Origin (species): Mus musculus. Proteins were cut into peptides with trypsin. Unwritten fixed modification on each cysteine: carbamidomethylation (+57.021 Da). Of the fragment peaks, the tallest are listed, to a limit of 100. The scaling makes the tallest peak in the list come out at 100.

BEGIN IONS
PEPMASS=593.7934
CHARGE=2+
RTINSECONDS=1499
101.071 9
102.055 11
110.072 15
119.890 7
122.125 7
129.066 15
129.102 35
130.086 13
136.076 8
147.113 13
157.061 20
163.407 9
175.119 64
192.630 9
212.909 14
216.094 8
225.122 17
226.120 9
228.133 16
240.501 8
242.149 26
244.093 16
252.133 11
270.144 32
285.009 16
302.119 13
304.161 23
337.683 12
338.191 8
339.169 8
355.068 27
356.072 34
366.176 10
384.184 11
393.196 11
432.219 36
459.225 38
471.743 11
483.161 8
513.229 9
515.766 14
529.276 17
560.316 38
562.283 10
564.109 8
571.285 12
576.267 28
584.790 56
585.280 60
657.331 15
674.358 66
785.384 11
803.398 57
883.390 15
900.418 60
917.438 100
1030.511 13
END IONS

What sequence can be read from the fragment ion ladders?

Precursor record: m/z 593.7934 | charge 2+ | neutral mass 1185.572 Da.

y series | from C-terminus | start H2O + H+ (19.018):
y1 175.119: +156.101 = R
y2 304.161: +129.042 = E
y3 432.219: +128.058 = Q
y4 560.316: +128.097 = K
y5 674.358: +114.042 = N
y6 803.398: +129.040 = E
y7 917.438: +114.040 = N
The gap from the last y ion to the whole peptide (MH+) is 269.14, which corresponds to residues not identified by this step

Take a proton (1.007) as the start and read the b series from the N-terminus:
b1 157.061: +156.054 = Q with the terminal +27.99
b2 270.144: +113.083 = L/I
b3 384.184: +114.040 = N
b4 513.229: +129.045 = E

Record: peptide (fo)-QLNENKQER, matched; mass 1185.574 Da, calculated. Note that the steps do not separate L from I.

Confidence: probable, 90%
Assignments:
y7 917.438
y5 674.358
y1 175.119
precursor-NH3^2 585.280
y7-NH3 900.418
y6 803.398
precursor-H2O^2 584.790
y4 560.316
y7^2 459.225
y3 432.219
b2 270.144
a2 242.149
y2 304.161
b1 157.061
internal NE 244.093
internal LN 228.133
y5-NH3 657.331
a1 129.066
y8^2 515.766
y5^2 337.683
b3 384.184
b2-H2O 252.133
y6-H2O 785.384
imm(E) 102.055
y6-H2O^2 393.196
b3-H2O 366.176
b4 513.229
imm(Q) 101.071